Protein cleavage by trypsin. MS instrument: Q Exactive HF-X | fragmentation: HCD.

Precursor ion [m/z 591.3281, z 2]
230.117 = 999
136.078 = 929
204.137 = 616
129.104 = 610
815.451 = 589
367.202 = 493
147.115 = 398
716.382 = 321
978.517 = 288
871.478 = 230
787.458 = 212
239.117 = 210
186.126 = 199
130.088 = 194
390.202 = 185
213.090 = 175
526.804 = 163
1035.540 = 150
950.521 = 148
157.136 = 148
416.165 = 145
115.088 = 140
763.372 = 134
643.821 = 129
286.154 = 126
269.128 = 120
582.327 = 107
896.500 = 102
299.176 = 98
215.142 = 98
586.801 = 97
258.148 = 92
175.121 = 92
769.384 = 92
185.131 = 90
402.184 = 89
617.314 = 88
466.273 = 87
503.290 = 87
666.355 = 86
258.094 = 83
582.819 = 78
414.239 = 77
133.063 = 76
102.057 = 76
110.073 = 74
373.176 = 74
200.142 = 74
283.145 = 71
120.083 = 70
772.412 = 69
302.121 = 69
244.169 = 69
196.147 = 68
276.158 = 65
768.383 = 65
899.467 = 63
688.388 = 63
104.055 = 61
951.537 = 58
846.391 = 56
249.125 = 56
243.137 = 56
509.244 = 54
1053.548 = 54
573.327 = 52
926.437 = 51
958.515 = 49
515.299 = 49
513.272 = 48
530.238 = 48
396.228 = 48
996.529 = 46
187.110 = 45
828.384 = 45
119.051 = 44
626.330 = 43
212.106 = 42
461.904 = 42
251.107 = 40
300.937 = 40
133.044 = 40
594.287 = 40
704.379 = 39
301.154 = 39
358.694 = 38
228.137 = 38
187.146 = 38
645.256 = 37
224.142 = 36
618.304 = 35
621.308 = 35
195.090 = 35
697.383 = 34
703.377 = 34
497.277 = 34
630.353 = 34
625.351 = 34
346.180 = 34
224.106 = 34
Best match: ERPSFVVYGK (99%)
Molecular formula: C55H84N14O15 | Theoretical neutral mass: 1180.6241 Da | Mass error: +14.9 ppm | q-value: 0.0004 | Source protein: Gfo/Idh/MocA family oxidoreductase (RAK27_04120, A0AAW9JN43) | Position in protein: 231-240 | Order not fixed by the main ion series: P3-F5
Peak assignments: {"y(1)": 147.115, "y(2)": 204.137, "y(3)": 367.202, "y(4)": 466.273, "y(8)": 896.500, "y(9)^2+": 526.804, "b(2)": 286.154, "b(5)": 617.314, "b(6)": 716.382, "b(6)^2+": 358.694, "b(7)": 815.451, "b(8)": 978.517, "b(9)": 1035.540, "y(1)-H2O": 129.104, "y(1)-NH3": 130.088, "y(2)-H2O": 186.126, "y(2)-NH3": 187.110, "b(2)-NH3": 269.128, "a(1)": 102.057, "a(6)": 688.388, "a(7)": 787.458, "a(8)": 950.521, "precursor-H2O^2+": 582.327, "precursor-NH3^2+": 582.819, "Imm-F": 120.083, "Imm-Y": 136.078}